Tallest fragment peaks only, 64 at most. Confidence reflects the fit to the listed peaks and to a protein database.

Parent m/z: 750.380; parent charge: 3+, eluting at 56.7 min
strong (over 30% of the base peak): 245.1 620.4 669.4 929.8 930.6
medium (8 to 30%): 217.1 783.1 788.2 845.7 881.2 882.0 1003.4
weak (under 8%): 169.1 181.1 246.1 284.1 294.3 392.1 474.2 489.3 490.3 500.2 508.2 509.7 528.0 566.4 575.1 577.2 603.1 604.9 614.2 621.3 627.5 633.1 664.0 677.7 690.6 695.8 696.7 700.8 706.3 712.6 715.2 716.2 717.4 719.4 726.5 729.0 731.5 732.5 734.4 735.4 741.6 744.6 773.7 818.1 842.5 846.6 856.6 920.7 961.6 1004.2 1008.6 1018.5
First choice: DEFPADLASHIRYPETLFK [confident]
Mods: none
Chemical formula: C104H153N25O31
Backbone bonds with an ion: 7 of 18
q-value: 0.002
Protein: Uncharacterized protein (Ccel_0698, B8I7S0)
Location: 661-679
Organism: Ruminiclostridium cellulolyticum
Measured neutral mass: 2248.118 Da
Residues the ladder does not order: D1-E2, D6-L7, A8-Y13, P14-E15, T16-K19
Assigned peaks: 217.1 [a2], 245.1 [b2], 392.1 [b3], 508.2 [y4], 620.4 [y16^3 or y5-NH3], 669.4 [y17^3], 731.5 [y12^2], 734.4 [y6], 788.2 [b7], 845.7 [y14^2], 881.2 [y15^2], 929.8 [y16^2], 1003.4 [y17^2]

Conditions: Sample details: organism: Ruminiclostridium cellulolyticum + Desulfovibrio vulgaris + Methanospirillum hungatei + Methanosaeta concilii; strain: H10 + Hildenborough + JF-1 + GP6; material: cells (quad-culture cell pellet); medium: modified VM medium with 10 g/L cellulose. Proteins were subjected to digestion with trypsin. Mass spectrometer LTQ Orbitrap Elite, fragmentation HCD. Fragment masses are of low resolution, good to about 0.5 m/z.